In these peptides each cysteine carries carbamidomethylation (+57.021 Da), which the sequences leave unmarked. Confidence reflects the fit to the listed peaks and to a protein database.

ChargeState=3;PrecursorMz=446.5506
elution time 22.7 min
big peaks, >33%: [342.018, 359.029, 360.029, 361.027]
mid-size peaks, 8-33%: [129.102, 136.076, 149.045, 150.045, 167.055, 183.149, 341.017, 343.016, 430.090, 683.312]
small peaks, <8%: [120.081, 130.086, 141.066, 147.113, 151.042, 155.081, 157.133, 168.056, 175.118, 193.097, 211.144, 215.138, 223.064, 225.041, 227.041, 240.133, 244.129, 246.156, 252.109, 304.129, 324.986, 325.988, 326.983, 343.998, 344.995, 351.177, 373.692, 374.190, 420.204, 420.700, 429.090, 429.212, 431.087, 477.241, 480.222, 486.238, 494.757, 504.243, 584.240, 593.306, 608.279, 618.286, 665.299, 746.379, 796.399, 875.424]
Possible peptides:
#1 EGYLEKNEEAR	90%
Modified residues: none
Theoretical neutral mass: 1336.6259 Da
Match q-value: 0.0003
Neutral mass: 1336.630 Da
Fragment ions: imm Y at 136.076 | y1 at 175.118 | y2 at 246.156 | y6(2+) at 373.692 | y7-H2O(2+) at 429.212 | y4-H2O at 486.238 | y8(2+) at 494.757 | y4 at 504.243 | y5 at 618.286 | y6 at 746.379 | y7 at 875.424

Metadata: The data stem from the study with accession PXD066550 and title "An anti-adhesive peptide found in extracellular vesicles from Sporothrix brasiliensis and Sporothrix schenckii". The sample under study is from Sporothrix sp. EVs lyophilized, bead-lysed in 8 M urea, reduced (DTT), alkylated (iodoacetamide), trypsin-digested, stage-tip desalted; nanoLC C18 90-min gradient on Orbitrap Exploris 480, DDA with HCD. The proteins were cleaved with trypsin. Fragmentation: HCD; instrument: Orbitrap Exploris 480.